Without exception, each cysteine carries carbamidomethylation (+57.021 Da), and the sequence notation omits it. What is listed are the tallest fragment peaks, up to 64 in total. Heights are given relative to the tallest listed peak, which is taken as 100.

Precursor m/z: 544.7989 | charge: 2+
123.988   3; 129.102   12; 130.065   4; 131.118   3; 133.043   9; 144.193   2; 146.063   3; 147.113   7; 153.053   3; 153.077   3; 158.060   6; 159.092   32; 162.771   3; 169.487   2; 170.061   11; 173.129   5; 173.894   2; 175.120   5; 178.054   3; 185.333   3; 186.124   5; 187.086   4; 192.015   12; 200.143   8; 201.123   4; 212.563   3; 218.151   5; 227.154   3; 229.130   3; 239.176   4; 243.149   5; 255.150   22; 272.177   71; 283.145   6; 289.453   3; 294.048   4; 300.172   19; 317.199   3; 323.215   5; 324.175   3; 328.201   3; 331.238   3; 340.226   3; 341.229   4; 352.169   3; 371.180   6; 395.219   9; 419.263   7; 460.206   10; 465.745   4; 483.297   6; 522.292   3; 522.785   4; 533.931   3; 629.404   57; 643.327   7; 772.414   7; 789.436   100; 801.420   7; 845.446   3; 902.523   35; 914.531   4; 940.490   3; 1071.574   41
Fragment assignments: {"147.113": "y1 +K", "419.263": "y4 +SGK", "629.404": "y6 +PL", "789.436": "y7 +C", "395.219": "y7(2+)", "902.523": "y8 +L", "300.172": "b2 +WL", "460.206": "b3 +C", "129.102": "y1-18", "772.414": "y7-17", "272.177": "a2", "173.129": "internal LS-28", "186.124": "internal GK", "201.123": "internal LS", "371.180": "internal LCP", "483.297": "internal PLSGK", "133.043": "Imm-C(cam)", "159.092": "Imm-W"}
Rank 1: WLCPLSGKK
Confidence: highly likely, 95%
Mods: only the fixed ones; Elemental formula: C50H81N13O12S; Error: -1.5 ppm; Intensity explained: 62%; Bond coverage: 5 of 8; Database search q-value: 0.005

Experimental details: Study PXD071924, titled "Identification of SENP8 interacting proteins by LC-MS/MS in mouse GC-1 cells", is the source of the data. The biological source of the sample is Mus musculus. Cleavage enzyme: trypsin. Instrument = Orbitrap Fusion Lumos. The software merged each recognised isotope cluster into one peak at charge 1.